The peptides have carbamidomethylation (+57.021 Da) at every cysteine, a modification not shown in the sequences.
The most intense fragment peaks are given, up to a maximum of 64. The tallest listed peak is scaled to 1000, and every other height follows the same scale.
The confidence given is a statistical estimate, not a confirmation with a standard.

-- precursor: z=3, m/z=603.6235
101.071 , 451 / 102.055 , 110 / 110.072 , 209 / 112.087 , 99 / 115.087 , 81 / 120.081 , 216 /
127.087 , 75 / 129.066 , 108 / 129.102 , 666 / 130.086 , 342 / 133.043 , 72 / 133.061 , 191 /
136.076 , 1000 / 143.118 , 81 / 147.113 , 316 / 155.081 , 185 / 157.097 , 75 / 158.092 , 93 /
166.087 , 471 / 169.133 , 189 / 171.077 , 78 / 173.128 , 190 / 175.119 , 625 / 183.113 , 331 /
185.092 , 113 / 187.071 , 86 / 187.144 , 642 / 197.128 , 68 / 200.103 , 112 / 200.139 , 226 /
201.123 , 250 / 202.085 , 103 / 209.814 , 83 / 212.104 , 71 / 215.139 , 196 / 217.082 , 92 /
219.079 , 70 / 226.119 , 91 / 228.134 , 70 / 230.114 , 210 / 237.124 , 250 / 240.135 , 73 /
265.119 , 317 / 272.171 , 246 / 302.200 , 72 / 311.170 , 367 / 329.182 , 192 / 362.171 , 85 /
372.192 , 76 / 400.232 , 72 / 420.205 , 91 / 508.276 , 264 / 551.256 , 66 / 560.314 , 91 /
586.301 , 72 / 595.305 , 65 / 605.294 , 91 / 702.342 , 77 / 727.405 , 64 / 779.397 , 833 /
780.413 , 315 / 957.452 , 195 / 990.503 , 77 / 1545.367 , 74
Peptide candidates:
1. QAAAGELSNGAHDDLSPR: 90%
Modifications: none
Formula: C73H117N25O29
Theoretical neutral mass: 1807.8449 Da
Precursor error: +2.1 ppm
Explained intensity: 17%
From protein: Uncharacterized protein (PHATRDRAFT_48485, B7G7B1)
Residues: 301-318
Species: Phaeodactylum tricornutum
Observed mass: 1807.849 Da
Interpreted peaks: y1 (175.119) | a1 (101.071) | y2 (272.171) | H immonium (110.072) | b2 (200.103) | E immonium (102.055) | R-NH3 immonium (112.087) | y1-NH3 (158.092) | y7++ (420.205) | y6 (702.342) | y4-NH3++ (228.134)

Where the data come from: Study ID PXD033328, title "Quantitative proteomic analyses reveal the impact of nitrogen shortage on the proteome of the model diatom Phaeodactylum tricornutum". The biological source of the sample is Phaeodactylum tricornutum. Protein cleavage by trypsin. The fragmentation method was HCD, and the measurements were made on Q Exactive HF.